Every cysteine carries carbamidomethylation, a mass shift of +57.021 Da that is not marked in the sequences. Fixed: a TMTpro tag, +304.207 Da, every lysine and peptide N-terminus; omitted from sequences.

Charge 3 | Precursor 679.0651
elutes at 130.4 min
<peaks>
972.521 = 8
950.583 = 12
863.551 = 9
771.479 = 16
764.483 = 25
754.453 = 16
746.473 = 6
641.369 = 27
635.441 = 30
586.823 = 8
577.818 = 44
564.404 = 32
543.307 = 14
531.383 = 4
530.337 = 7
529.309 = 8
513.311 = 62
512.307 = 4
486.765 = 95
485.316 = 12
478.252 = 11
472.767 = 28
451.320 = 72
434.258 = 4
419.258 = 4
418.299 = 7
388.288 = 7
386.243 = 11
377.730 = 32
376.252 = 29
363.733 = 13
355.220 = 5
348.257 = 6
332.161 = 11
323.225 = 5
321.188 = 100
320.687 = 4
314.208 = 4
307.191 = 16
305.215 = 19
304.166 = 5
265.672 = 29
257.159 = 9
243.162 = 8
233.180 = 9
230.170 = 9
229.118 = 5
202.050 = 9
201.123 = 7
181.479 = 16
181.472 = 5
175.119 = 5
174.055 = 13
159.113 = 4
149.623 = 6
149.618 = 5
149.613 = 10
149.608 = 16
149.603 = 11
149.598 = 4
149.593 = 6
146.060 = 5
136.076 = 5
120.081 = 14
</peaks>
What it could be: {"AHQLW(+31.99)LSVEALK": "90%"}
Chemical formula: C81[13C]14H153N19[15N]4O25; Precursor mass error: -1.2 ppm
Ion assignments:
<peaks>
972.521 = 8 b5
950.583 = 12 y6
863.551 = 9 y5
771.479 = 16 none
764.483 = 25 y4
754.453 = 16 b4
746.473 = 6 y4-H2O
641.369 = 27 b3
635.441 = 30 y3
586.823 = 8 b7(2+)
577.818 = 44 b7-H2O(2+)
564.404 = 32 y2
543.307 = 14 b6(2+)
531.383 = 4 none
530.337 = 7 none
529.309 = 8 none
513.311 = 62 b2
512.307 = 4 none
486.765 = 95 b5(2+)
485.316 = 12 a2
478.252 = 11 b5-NH3(2+)
472.767 = 28 none
451.320 = 72 y1
434.258 = 4 none
419.258 = 4 none
418.299 = 7 none
388.288 = 7 none
386.243 = 11 none
377.730 = 32 b4(2+)
376.252 = 29 b1
363.733 = 13 none
355.220 = 5 none
348.257 = 6 a1
332.161 = 11 LW(+31.99) internal
323.225 = 5 none
321.188 = 100 b3(2+)
320.687 = 4 none
314.208 = 4 none
307.191 = 16 none
305.215 = 19 whole tag
304.166 = 5 LW(+31.99)-CO internal
265.672 = 29 none
257.159 = 9 b2(2+)
243.162 = 8 none
233.180 = 9 none
230.170 = 9 none
229.118 = 5 VE internal
202.050 = 9 none
201.123 = 7 LS internal
181.479 = 16 none
181.472 = 5 none
175.119 = 5 none
174.055 = 13 none
159.113 = 4 none
149.623 = 6 none
149.618 = 5 none
149.613 = 10 none
149.608 = 16 none
149.603 = 11 none
149.598 = 4 none
149.593 = 6 none
146.060 = 5 none
136.076 = 5 none
120.081 = 14 none
</peaks>

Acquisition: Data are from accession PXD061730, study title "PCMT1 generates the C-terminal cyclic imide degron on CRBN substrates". The study covers Homo sapiens and Mus musculus. Sample conditions: run type: fraction series; material: hippocampus; tmt channels: wild type and Crbn knockout mice (4 each); fraction: 7. Cleavage enzyme: trypsin. The instrument was Orbitrap Eclipse, and the fragmentation method was HCD.